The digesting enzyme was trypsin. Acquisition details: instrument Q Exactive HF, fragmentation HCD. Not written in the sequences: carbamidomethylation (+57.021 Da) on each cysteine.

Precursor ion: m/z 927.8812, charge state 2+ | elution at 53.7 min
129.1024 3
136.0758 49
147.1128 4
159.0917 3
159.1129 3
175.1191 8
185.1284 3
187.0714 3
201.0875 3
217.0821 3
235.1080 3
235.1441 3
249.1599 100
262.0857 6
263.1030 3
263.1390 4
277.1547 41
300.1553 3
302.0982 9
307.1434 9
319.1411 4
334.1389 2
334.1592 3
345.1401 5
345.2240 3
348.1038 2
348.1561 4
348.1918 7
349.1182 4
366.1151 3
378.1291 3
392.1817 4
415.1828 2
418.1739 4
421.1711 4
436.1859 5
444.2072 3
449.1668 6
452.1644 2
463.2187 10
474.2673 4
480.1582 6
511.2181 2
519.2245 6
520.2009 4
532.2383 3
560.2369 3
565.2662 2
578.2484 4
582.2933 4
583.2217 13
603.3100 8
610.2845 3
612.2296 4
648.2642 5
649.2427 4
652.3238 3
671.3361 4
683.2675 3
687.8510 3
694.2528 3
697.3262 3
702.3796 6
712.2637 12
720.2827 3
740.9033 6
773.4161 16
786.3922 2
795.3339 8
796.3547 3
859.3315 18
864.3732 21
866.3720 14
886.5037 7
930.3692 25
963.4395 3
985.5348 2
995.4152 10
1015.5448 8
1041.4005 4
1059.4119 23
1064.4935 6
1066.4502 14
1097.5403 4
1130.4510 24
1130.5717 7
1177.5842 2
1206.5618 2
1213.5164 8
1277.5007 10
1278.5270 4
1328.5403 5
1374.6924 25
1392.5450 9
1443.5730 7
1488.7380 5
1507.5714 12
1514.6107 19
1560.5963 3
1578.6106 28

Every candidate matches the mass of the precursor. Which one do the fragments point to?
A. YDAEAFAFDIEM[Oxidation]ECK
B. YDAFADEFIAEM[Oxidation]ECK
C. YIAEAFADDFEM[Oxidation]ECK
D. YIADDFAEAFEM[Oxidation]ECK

Candidate D: YIADDFAEAFEM[Oxidation]ECK. Matching the b and y ions to the spectrum gives 5 for A, 6 for B, 10 for C and 17 for D.

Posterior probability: 99%
Peak identities:
y1: 147.1128
y2: 307.1434
y3: 436.1859
y4: 583.2217
y5: 712.2637
y6: 859.3315
y7: 930.3692
y8: 1059.4119
y9: 1130.4510
y11: 1392.5450
y12: 1507.5714
y13: 1578.6106
b2: 277.1547
b3: 348.1918
b4: 463.2187
b5: 578.2484
b7: 796.3547
y1-H2O: 129.1024
y3-H2O: 418.1739
y4-CH4SO: 519.2245
y5-CH4SO: 648.2642
y5-H2O: 694.2528
y6-CH4SO: 795.3339
y7-CH4SO: 866.3720
y8-CH4SO: 995.4152
y8-H2O: 1041.4005
y9-CH4SO: 1066.4502
y10-CH4SO: 1213.5164
y11-CH4SO: 1328.5403
y12-CH4SO: 1443.5730
y13-CH4SO: 1514.6107
y13-H2O: 1560.5963
b5-H2O: 560.2369
a2: 249.1599
int. IA: 185.1284
int. AD: 187.0714
int. AE: 201.0875
int. DF-CO: 235.1080
int. DF: 263.1030
int. IAD: 300.1553
int. ADD: 302.0982
int. DFA: 334.1389
int. FAE: 348.1561
int. DDF: 378.1291
int. IADD: 415.1828
int. ADDF: 449.1668
immonium Y: 136.0758
Probable second peptide in the scan: M[Oxidation]SMNPFDEIAVEEAVR (2+, m/z 927.42): y1 175.1191, y3 345.2240, b3 366.1151, y4 474.2673, b4 480.1582, y5 603.3100, y6 702.3796, y7 773.4161, y8 886.5037, y9 1015.5448, y10 1130.5717, y12 1374.6924, y13 1488.7380